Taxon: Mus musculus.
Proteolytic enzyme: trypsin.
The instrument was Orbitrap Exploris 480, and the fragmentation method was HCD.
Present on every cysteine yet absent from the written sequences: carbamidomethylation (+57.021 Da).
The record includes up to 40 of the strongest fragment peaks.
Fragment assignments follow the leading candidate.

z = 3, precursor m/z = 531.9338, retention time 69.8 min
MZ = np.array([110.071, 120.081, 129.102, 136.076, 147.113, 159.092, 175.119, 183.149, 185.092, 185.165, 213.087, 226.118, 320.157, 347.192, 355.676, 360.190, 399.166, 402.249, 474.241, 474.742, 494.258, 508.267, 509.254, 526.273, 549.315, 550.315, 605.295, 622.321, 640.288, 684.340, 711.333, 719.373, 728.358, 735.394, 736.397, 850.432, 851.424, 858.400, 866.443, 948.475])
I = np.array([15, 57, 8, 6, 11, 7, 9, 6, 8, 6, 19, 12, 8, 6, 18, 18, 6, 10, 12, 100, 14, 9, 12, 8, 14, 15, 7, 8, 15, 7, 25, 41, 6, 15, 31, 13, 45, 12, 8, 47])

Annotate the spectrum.
y1	147.113
y3	347.192
y4	494.258
y5	622.321
y6	719.373
y6 2+	360.190
y7	866.443
b4	526.273
b6	728.358
y1-H2O	129.102
y5-NH3	605.295
b4-H2O	508.267
b4-NH3	509.254
b5-NH3	640.288
b5-H2O 2+	320.157
b6-NH3	711.333
b6-H2O 2+	355.676
b7-NH3	858.400
internal PQ	226.118
immonium H	110.071
immonium F	120.081

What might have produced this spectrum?
* QFLHMAFPQFAEK: 99%

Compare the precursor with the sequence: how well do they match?
m/z calculated: 531.9343. Resulting error: -0.9 ppm.

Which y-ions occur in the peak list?
y1, y3, y4, y5, y6 and y7.

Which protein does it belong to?
Ubiquitin carboxyl-terminal hydrolase 14 (Usp14, Q9JMA1), residues 177 to 189.

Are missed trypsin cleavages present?
Count: 0.